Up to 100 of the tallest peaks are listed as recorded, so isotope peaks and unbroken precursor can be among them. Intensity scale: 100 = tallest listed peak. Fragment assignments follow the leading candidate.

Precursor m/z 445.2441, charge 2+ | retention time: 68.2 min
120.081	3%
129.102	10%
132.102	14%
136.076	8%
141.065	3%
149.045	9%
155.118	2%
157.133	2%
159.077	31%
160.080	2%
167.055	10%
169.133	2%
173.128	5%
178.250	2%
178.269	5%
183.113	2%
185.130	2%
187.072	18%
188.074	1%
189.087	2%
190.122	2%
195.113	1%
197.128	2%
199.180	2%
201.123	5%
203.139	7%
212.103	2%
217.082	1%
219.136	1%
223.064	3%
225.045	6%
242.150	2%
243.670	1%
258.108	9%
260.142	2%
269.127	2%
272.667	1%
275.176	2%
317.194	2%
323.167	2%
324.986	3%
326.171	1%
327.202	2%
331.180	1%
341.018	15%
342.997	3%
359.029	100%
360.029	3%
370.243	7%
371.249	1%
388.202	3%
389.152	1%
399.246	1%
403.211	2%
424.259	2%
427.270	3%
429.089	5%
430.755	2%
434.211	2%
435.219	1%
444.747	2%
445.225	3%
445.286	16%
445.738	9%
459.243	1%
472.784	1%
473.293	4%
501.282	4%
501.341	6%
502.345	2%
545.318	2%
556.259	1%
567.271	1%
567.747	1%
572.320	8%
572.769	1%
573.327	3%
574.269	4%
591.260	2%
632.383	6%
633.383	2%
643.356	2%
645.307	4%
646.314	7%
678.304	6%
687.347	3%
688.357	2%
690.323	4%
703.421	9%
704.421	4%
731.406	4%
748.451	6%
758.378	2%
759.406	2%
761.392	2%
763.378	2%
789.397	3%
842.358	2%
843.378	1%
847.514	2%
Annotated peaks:
- y1, 132.102
- y2, 203.139
- y5, 501.341
- y6, 632.383
- y7, 703.421
- b2, 187.072
- b3, 258.108
- b4, 389.152
- b6, 574.269
- b7, 687.347
- b8, 758.378
- y2-H2O, 185.130
- b6-H2O, 556.259
- a2, 159.077
- int GLA, 242.150
- int AMK, 331.180
- int KGLA, 370.243
- int AMKG, 388.202
- a2 M+1, 160.080
- b2 M+1, 188.074
- int KGLA M+1, 371.249
- y5 M+1, 502.345
- y6 M+1, 633.383
- b7 M+1, 688.357
- y7 M+1, 704.421
Best candidate: DAAMKGLAL (prob. 99%)
Modifications: none; Elemental formula: C38H68N10O12S; Theoretical neutral mass: 888.4739 Da; Cleavages seen: 6 of 8; Protein: Ubiquitin carboxyl-terminal hydrolase isozyme L5 (UCHL5, Q9Y5K5); Residues: 122-130; Neutral mass: 888.474 Da; Order not shown by the fragments: D1-A2, K5-G6

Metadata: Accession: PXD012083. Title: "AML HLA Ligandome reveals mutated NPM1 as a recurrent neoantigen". Sample: Homo sapiens. Sample details: clinical group: acute myeloid leukemia; extract: HLA-bound peptides (immunoprecipitation). The peptides went into the measurement without being digested by a protease. Fragmentation method: HCD.